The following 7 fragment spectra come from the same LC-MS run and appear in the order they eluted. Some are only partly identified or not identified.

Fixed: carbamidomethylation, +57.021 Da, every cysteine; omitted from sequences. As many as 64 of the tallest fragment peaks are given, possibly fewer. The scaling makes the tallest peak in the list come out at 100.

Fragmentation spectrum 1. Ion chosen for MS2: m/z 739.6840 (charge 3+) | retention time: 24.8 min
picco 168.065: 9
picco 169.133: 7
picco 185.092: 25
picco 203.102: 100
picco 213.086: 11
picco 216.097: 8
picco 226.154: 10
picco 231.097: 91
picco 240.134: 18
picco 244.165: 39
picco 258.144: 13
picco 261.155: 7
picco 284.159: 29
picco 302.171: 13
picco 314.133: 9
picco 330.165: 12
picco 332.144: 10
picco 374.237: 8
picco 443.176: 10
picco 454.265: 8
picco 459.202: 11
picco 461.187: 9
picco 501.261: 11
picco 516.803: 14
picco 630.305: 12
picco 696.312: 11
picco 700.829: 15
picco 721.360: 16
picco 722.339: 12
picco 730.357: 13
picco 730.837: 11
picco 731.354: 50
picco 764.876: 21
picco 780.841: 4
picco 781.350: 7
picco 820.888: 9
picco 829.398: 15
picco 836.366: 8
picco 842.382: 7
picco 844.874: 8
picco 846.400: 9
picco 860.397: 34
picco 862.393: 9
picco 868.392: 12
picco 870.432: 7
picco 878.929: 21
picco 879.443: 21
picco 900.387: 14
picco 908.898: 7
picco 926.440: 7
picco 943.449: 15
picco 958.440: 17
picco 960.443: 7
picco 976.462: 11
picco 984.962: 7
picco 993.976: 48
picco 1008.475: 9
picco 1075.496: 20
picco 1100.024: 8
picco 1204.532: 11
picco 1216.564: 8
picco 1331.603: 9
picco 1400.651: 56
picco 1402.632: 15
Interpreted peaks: no ion series assigned
Assignment: unidentified
Precursor neutral mass: 2216.030 Da

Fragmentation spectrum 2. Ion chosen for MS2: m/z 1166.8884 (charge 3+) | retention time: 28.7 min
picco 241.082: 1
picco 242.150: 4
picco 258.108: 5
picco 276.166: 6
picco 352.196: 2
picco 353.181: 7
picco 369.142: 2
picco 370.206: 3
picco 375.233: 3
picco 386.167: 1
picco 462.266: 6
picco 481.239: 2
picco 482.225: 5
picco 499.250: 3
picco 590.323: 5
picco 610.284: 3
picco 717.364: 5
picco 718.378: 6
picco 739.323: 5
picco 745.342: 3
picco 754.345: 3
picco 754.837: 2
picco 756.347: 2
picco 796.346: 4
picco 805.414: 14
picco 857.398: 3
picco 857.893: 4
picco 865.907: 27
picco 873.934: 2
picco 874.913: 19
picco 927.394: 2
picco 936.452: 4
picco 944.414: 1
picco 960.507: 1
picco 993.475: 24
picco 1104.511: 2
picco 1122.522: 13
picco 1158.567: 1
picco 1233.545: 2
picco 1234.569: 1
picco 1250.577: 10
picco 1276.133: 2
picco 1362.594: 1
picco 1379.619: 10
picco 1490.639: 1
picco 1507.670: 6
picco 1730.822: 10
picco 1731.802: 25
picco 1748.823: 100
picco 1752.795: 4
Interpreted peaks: no ion series assigned
Assignment: no peptide assigned
Precursor neutral mass: 3497.643 Da

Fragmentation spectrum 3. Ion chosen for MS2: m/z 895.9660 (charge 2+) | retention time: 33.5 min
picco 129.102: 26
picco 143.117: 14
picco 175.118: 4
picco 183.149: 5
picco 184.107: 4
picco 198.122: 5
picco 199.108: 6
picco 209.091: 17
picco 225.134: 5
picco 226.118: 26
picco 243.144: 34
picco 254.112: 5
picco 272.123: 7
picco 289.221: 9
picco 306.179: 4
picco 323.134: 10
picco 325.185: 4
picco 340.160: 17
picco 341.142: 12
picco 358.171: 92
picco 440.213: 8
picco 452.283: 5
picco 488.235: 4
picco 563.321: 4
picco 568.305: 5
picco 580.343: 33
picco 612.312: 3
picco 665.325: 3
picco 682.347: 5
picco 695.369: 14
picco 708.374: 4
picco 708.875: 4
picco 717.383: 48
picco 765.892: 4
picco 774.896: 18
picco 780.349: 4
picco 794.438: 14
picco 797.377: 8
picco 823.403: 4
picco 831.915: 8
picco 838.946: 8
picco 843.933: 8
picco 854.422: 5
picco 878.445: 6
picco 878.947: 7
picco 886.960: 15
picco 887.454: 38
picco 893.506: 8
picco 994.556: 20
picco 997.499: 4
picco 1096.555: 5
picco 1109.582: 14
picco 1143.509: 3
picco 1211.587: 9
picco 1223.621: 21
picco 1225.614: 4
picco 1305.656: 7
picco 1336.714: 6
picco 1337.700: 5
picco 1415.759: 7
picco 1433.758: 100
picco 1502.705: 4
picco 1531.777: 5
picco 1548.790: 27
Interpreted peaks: no ion series assigned
Assignment: no confident match
Precursor neutral mass: 1789.917 Da

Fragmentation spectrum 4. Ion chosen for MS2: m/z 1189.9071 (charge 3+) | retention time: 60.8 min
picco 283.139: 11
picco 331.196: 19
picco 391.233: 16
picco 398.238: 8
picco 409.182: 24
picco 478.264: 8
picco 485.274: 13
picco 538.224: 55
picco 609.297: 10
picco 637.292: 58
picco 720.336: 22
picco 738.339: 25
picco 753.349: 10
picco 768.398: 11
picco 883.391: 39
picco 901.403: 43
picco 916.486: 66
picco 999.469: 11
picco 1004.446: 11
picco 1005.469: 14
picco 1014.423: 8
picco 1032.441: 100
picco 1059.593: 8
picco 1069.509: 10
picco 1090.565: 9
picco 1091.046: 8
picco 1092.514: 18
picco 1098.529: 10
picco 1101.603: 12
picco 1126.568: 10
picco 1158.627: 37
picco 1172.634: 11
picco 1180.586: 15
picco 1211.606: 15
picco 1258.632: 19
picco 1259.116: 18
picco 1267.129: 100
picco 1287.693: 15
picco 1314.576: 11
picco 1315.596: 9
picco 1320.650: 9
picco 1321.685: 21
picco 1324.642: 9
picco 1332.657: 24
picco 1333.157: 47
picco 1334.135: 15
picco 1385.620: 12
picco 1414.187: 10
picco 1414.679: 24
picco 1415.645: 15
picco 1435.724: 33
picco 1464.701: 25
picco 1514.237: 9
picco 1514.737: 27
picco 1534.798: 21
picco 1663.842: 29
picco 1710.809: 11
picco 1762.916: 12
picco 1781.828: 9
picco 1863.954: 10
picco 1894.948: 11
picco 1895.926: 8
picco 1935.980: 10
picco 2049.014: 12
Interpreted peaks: no ion series assigned
Assignment: no confident match
Precursor neutral mass: 3566.699 Da

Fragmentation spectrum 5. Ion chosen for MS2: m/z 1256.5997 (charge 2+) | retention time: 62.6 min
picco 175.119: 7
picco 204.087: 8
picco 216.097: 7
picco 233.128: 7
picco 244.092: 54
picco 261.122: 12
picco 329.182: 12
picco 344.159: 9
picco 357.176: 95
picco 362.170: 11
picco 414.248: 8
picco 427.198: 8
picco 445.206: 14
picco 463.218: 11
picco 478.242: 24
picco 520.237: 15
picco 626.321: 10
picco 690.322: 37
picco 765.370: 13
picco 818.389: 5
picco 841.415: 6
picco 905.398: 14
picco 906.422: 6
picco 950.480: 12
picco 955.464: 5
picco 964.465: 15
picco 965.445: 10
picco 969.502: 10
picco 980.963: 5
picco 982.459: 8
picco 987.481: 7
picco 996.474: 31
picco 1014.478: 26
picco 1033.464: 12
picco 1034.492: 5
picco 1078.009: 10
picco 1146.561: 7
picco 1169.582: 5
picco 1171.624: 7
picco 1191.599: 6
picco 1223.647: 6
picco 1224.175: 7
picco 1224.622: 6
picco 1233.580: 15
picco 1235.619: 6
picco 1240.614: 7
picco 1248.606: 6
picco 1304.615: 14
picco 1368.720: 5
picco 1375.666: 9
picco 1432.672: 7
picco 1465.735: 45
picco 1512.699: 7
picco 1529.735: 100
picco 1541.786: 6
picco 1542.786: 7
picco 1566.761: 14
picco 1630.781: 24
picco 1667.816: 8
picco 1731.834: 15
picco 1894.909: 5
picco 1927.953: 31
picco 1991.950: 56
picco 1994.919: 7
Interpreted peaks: no ion series assigned
Assignment: unassigned
Precursor neutral mass: 2511.185 Da

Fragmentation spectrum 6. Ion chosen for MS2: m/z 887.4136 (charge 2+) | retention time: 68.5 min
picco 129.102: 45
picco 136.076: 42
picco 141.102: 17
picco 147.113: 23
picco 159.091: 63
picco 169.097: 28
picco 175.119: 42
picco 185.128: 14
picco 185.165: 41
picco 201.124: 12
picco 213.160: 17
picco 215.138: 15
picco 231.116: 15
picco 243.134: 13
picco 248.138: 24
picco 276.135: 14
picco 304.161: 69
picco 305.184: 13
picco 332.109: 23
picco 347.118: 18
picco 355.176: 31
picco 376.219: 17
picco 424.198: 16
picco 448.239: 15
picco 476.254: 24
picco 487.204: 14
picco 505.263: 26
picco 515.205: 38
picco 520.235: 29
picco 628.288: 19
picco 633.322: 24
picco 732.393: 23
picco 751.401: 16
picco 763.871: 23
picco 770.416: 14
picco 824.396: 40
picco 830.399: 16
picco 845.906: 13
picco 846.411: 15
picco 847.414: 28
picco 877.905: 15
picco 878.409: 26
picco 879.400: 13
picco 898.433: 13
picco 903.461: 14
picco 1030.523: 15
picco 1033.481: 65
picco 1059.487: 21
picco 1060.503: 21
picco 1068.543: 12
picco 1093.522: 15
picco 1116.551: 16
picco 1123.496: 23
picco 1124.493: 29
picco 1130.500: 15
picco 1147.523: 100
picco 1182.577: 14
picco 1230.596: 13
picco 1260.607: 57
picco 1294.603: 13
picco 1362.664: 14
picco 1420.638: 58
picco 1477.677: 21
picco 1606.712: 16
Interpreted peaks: no ion series assigned
Assignment: no reliable match
Precursor neutral mass: 1772.813 Da

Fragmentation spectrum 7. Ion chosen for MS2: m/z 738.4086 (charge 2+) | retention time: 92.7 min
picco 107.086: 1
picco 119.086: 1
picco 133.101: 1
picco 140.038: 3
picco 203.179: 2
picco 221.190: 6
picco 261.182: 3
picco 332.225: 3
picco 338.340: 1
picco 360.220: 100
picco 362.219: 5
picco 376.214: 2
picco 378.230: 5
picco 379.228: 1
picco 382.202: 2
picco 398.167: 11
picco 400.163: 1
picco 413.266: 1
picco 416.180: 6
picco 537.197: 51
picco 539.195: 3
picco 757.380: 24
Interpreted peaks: no ion series assigned
Assignment: none found
Precursor neutral mass: 1474.803 Da

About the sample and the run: Source organism: Nasonia vitripennis. The digest was prepared with trypsin. The data come from Q Exactive HF.